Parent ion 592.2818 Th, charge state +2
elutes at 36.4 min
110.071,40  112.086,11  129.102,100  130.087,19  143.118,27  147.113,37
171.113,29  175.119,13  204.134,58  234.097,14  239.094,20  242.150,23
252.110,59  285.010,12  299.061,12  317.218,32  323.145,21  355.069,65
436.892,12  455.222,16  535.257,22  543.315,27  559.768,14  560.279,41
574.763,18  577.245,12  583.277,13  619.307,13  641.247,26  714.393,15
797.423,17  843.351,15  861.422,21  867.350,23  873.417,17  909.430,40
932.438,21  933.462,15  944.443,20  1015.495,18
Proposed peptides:
#1 GGHAM[+15.9949]GNPELGK - 0.99
Molecular formula: C48H78N16O17S; Calculated monoisotopic mass: 1182.5452 Da; Precursor mass error: +3.3 ppm; Intensity explained: 61%; Backbone bonds with an ion: 7 of 11; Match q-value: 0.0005; Peptide ends: one end was not made by the enzyme
Fragment ions: 110.07 imm(H) | 129.10 y1-H2O | 130.09 y1-NH3 | 143.12 int LG-CO | 147.11 y1 | 171.11 int LG | 204.13 y2 | 234.10 b3-H2O | 252.11 b3 | 317.22 y3 | 323.15 b4 | 535.26 y10++ | 543.32 y5 | 560.28 p-CH4SO++ | 577.25 b7-CH4SO | 583.28 p-H2O++ | 641.25 b7 | 861.42 y8 | 867.35 b9

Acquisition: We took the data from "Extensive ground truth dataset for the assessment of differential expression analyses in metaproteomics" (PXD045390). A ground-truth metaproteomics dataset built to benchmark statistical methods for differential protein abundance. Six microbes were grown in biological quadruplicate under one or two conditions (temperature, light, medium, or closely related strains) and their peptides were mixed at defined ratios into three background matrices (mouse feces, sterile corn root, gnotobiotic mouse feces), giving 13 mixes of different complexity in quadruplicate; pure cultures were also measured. The digest was prepared with trypsin. The fragmentation method was HCD, and the measurements were made on Orbitrap Exploris 480.